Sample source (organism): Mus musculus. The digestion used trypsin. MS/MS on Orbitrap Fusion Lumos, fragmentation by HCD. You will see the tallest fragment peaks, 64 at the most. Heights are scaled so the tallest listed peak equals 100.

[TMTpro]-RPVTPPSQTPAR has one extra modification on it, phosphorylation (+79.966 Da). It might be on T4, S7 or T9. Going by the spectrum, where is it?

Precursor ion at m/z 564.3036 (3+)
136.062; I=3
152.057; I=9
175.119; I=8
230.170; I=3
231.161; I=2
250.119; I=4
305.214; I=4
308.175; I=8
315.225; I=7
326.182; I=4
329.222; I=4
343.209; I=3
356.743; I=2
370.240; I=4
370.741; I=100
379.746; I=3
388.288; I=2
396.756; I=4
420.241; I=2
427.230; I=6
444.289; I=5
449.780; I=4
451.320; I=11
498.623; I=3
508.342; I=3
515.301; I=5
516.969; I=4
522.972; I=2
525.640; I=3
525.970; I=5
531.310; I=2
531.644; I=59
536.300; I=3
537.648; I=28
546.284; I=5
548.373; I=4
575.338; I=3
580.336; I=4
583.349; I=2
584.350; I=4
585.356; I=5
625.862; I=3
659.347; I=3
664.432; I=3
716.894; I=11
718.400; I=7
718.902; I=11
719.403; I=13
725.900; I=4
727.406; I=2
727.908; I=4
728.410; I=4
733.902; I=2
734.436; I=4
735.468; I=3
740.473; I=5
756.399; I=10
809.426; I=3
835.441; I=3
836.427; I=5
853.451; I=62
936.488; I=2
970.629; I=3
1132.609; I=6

T4 accounts for y6 at 659.347, y7 at 756.399 and y8 at 853.451, which S7 cannot do. T4 fits y8^2+ at 427.230, y7 at 756.399 and y8 at 853.451; the alternative, T9, fails to. Site: T4. Peptide: [TMTpro]-RPVT[Phospho]PPSQTPAR.

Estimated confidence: 0.99
Assigned peaks:
* 175.12 = y1
* 231.16 = b1^2+
* 305.21 = tag ion
* 326.18 = y3-NH3
* 329.22 = b3^2+
* 343.21 = y3
* 370.74 = b4-H3PO4^2+
* 427.23 = y8^2+
* 531.64 = precursor-H3PO4^3+
* 575.34 = b8-H3PO4^2+
* 625.86 = b9-H3PO4^2+
* 659.35 = y6
* 740.47 = b4-H3PO4
* 756.40 = y7
* 835.44 = y8-H2O
* 836.43 = y8-NH3
* 853.45 = y8
* 936.49 = y9-H3PO4
* 1132.61 = y11-H3PO4